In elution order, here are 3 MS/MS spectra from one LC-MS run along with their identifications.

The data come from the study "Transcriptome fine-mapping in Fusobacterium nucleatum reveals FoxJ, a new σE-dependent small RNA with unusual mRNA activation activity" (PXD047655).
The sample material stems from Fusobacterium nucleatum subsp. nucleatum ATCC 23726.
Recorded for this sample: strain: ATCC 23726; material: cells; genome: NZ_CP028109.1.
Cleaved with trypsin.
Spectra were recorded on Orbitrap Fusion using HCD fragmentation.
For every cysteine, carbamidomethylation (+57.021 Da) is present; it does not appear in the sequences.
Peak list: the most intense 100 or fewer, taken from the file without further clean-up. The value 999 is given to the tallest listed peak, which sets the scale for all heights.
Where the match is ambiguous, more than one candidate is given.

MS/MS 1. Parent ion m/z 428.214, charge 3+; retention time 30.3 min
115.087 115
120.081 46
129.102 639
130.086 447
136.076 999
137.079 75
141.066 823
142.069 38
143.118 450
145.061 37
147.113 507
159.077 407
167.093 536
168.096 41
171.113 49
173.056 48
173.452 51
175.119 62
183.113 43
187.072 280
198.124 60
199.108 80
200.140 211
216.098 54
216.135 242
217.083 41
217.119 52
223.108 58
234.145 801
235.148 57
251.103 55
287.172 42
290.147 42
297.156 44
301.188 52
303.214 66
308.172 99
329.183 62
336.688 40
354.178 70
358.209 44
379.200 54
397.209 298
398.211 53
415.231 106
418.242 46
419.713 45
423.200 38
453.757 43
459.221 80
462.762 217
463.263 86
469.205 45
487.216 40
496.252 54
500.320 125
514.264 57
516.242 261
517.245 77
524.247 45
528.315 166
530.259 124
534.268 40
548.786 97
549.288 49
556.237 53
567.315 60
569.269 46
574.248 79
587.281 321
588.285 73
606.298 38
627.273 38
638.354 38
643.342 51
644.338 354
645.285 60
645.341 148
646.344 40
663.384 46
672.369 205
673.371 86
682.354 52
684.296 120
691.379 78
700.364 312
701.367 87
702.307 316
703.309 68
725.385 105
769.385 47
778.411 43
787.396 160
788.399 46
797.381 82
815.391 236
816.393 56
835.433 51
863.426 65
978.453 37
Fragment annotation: 147.113 y1+ +K | 234.145 y2+ +S | 397.209 y3+ +Y | 199.108 y3++ | 567.315 y5+ +GI | 638.354 y6+ +A | 725.385 y7+ +S | 462.762 y9++ +GK(+14.02) | 548.786 y11++ +GD | 606.298 y12++ +D | 187.072 b2+ +AD | 645.285 b7+ | 129.102 y1-H2O+ | 130.086 y1-NH3+ | 216.135 y2-H2O+ | 217.119 y2-NH3+ | 379.200 y3-H2O+ | 453.757 y9-H2O++ | 627.273 b7-H2O+ | 516.242 b11-H2O++ | 159.077 a2+ | 216.098 a3+ | 287.172 int(GK(+14.02)S) | 301.188 int(K(+14.02)SA) | 329.183 int(SAGI) | 358.209 int(GK(+14.02)SA) | 136.076 imm Y | 137.079 imm Y iso1 | 235.148 y2+ iso1 | 398.211 y3+ iso1 | 463.263 y9++ iso1 | 549.288 y11++ iso1
Peptide call: ADGDGK(+14.02)SAGIYSK
Posterior probability: 85%
Lower-ranked matches: none
Molecular formula: C54H87N15O21
Calculated monoisotopic mass: 1281.6201 Da
Neutral mass: 1281.620 Da

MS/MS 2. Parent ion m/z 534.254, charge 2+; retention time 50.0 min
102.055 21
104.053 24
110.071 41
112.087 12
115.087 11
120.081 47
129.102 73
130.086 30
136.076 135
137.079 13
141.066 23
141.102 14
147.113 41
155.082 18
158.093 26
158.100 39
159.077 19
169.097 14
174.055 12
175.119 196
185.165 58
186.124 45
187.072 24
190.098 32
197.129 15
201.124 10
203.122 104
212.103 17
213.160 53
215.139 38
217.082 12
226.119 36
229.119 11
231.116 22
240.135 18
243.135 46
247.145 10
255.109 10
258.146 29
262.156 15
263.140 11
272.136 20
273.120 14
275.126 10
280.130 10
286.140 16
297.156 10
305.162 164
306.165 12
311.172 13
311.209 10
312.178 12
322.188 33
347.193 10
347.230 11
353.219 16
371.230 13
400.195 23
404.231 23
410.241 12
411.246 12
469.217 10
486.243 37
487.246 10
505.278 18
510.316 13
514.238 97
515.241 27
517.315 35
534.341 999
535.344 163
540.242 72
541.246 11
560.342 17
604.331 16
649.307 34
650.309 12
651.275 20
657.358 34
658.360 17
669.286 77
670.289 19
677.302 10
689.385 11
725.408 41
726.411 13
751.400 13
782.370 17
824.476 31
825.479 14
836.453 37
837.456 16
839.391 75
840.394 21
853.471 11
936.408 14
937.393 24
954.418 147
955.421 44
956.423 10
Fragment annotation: 175.119 y1+ +R | 540.242 y4+ +SYD | 669.286 y5+ +E | 782.370 y6+ +I | 839.391 y7+ +G | 954.418 y8+ +N(+0.98) | 229.119 b2+ +IN(+0.98) | 286.140 b3+ +G | 158.093 y1-NH3+ | 272.136 y2-H2O+ | 273.120 y2-NH3+ | 651.275 y5-H2O+ | 936.408 y8-H2O+ | 937.393 y8-NH3+ | 201.124 a2+ | 258.146 a3+ | 102.055 imm E | 112.087 imm R-NH3 | 136.076 imm Y | 137.079 imm Y iso1 | 541.246 y4+ iso1 | 670.289 y5+ iso1 | 840.394 y7+ iso1 | 955.421 y8+ iso1 | 956.423 y8+ iso2
Peptide call: IN(+0.98)GIESYDR
Posterior probability: 99%
Lower-ranked matches: none
Molecular formula: C45H70N12O18
Calculated monoisotopic mass: 1066.4931 Da
Neutral mass: 1066.493 Da

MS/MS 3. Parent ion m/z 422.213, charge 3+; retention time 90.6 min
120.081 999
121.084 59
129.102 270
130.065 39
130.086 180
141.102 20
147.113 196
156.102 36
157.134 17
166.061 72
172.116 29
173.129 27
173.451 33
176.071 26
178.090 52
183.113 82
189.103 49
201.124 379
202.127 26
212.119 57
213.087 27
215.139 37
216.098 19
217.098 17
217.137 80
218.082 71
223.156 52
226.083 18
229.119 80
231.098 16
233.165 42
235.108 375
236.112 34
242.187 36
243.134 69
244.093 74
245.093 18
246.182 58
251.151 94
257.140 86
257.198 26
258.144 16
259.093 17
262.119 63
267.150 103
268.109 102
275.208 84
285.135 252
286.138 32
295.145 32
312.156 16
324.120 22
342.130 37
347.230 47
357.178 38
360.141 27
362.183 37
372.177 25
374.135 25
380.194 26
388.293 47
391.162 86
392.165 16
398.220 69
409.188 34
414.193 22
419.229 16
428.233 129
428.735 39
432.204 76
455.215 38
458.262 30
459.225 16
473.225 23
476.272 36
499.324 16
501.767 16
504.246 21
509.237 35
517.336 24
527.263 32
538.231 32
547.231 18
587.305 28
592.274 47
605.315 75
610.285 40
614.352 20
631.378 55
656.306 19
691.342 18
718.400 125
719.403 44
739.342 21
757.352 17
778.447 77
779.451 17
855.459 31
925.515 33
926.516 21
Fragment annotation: 147.113 y1+ +K | 246.182 y2+ +V | 347.230 y3+ +T | 476.272 y4+ +E | 605.315 y5+ +E | 718.400 y6+ +L | 855.459 y7+ +H | 428.233 y7++ | 501.767 y8++ +F | 547.231 b4+ | 129.102 y1-H2O+ | 130.086 y1-NH3+ | 458.262 y4-H2O+ | 587.305 y5-H2O+ | 419.229 y7-H2O++ | 245.093 b2-H2O+ | 235.108 a2+ | 342.130 int(EET-H2O) | 360.141 int(EET) | 362.183 int(HLE-H2O) | 372.177 int(LEE) | 380.194 int(HLE) | 398.220 int(FHL) | 432.204 int(FFH) | 473.225 int(LEET) | 509.237 int(HLEE) | 527.263 int(FHLE) | 120.081 imm F | 121.084 imm F iso1 | 236.112 a2+ iso1 | 428.735 y7++ iso1 | 719.403 y6+ iso1
Peptide call: N(+0.98)FFHLEETVK
Posterior probability: 95%
Lower-ranked matches: none
Molecular formula: C59H85N13O18
Calculated monoisotopic mass: 1263.6136 Da
Neutral mass: 1263.617 Da